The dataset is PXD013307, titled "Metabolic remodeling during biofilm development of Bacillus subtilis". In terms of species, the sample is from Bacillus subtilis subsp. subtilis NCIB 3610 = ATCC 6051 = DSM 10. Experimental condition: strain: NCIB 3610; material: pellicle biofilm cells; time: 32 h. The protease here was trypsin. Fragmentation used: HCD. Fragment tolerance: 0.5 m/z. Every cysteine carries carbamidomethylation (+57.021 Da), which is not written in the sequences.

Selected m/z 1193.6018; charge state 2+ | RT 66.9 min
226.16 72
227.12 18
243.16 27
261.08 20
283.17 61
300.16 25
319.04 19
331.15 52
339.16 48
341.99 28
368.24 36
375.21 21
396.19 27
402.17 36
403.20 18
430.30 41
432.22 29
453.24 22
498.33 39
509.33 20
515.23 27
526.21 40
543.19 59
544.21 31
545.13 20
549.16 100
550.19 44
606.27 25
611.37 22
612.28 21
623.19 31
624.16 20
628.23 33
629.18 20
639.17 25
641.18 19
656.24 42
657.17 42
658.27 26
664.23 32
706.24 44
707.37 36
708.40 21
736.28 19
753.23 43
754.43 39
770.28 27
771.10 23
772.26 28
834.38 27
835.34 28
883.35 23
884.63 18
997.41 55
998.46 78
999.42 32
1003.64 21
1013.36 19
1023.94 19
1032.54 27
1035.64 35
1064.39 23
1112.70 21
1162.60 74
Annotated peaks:
331.15  y3
402.17  y4
549.16  y5
664.23  y6
834.38  y8
997.41  y9
261.08  b2
543.19  b5
656.24  b6
770.28  b7
883.35  b8
300.16  b3-H2O
526.21  b5-NH3
639.17  b6-NH3
1013.36  b9-NH3
515.23  a5
550.19  y5 iso1
Rank 1: LFGPQINLM(+15.99)PFDYGLDFAGVR
Match confidence: confident, 99%
Formula: C112H164N26O30S
Error: +2.6 ppm
Explained intensity: 31%
Backbone bonds with an ion: 11 of 20
From protein: Dimodular nonribosomal peptide synthase (dhbF, P45745)
Protein's organism: Bacillus subtilis